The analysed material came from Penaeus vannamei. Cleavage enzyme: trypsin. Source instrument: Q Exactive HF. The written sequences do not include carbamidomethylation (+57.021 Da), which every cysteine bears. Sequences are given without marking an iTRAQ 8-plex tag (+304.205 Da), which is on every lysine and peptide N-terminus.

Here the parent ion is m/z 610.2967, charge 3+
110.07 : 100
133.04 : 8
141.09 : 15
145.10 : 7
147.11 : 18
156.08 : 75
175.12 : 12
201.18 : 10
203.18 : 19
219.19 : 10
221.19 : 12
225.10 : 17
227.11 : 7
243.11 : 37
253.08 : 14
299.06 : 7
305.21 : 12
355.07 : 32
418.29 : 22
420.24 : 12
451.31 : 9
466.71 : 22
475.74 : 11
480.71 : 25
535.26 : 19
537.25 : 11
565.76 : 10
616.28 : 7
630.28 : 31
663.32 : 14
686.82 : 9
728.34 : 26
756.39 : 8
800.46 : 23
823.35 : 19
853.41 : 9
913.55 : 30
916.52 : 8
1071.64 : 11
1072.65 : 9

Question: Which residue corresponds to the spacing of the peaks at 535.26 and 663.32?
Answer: The distance between the peaks is 128.06, which fits the residue mass of glutamine (Q), 128.06.

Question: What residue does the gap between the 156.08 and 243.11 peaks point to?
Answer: The match is serine (S): gap 87.03, residue mass 87.03.

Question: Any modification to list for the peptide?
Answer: No reportable modification.

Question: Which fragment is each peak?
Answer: 156.08 [y_1], 243.11 [y_2], 756.39 [y_7], 420.24 [b_1], 535.26 [b_2], 663.32 [b_3], 823.35 [b_4], 480.71 [b_5++], 537.25 [b_6++], 565.76 [b_7++], 630.28 [b_8++], 686.82 [b_9++], 225.10 [y_2-H2O], 728.34 [b_10-H2O++], 110.07 [immonium H], 133.04 [immonium C(cam)]

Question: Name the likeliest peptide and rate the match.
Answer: DDQCHLGELTISH, 0.99